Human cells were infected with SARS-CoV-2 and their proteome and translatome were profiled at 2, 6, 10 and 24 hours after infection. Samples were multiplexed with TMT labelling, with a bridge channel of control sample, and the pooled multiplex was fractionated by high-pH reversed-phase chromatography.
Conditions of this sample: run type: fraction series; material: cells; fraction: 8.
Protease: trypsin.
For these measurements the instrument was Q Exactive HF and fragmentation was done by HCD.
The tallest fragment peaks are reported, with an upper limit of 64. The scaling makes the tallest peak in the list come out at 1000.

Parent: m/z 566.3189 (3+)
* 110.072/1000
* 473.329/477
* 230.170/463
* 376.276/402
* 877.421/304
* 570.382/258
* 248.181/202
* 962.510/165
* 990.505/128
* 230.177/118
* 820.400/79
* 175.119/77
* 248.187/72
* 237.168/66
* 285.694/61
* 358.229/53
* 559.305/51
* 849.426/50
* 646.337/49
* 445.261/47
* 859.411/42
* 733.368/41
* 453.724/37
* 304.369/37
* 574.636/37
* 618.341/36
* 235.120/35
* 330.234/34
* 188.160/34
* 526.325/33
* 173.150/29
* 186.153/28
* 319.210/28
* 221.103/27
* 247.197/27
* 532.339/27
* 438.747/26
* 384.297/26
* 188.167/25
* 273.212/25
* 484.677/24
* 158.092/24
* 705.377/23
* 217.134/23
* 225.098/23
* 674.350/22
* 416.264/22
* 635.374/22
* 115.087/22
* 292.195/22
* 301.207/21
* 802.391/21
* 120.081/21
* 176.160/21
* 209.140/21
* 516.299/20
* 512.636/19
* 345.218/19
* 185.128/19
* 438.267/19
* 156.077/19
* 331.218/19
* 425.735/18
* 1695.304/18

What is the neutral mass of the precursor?
Multiplying (m/z − 1.00728) by 3 gives a neutral mass of 1695.935 Da.

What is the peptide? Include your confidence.
* [TMT6plex]-QSNSSSGLHPPK[TMT6plex]	almost certain

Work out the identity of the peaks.
immonium H = 110.072 | y2+ = 473.329 | intact tag = 230.170 | y1+ = 376.276 | b7+ = 877.421 | y3+ = 570.382 | a8+ = 962.510 | b8+ = 990.505 | b6+ = 820.400 | y2++ = 237.168 | y3++ = 285.694 | b1+ = 358.229 | b3+ = 559.305 | a7+ = 849.426 | b4+ = 646.337 | b2+ = 445.261 | b7-H2O+ = 859.411 | b5+ = 733.368 | a4+ = 618.341 | internal-HP = 235.120 | a1+ = 330.234 | a5+ = 705.377 | b6-H2O+ = 802.391

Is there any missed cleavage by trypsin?
Missed sites: 0.

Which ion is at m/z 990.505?
At m/z 990.505: b8+, corresponding to the first 8 residues (QSNSSSGL), charge 1+.

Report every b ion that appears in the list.
b1, b2, b3, b4, b5, b6, b7 and b8.